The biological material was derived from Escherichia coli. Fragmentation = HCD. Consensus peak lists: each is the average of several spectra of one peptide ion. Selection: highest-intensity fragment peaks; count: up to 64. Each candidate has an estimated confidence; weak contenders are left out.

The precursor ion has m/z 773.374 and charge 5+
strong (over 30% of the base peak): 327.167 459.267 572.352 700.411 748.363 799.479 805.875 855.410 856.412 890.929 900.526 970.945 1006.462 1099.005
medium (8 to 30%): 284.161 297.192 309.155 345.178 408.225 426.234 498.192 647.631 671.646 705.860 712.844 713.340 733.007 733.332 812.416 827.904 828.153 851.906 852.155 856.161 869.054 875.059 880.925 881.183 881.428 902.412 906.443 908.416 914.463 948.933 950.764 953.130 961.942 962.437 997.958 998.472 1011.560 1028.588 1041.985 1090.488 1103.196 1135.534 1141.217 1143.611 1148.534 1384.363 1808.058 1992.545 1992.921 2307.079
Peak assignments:
459.27,y4
572.35,y5
700.41,y6
799.48,y7
900.53,y8
1011.56,y9-17
1028.59,y9
1135.53,b33(3+)
1143.61,y10
Candidate peptides:
  PTT(+79.97)VN(+0.98)GGTVHFKGEVVNAAC(+57.02)AVDAGSVDQTVQLGQVR (20%)
  PT(+79.97)TVN(+0.98)GGTVHFKGEVVNAAC(+57.02)AVDAGSVDQTVQLGQVR (20%)
  PTTVN(+0.98)GGTVHFKGEVVNAAC(+57.02)AVDAGS(+79.97)VDQTVQLGQVR (5%)
  PTTVN(+0.98)GGT(+79.97)VHFKGEVVNAAC(+57.02)AVDAGSVDQTVQLGQVR (5%)
Too few site-determining ions to place the modification firmly.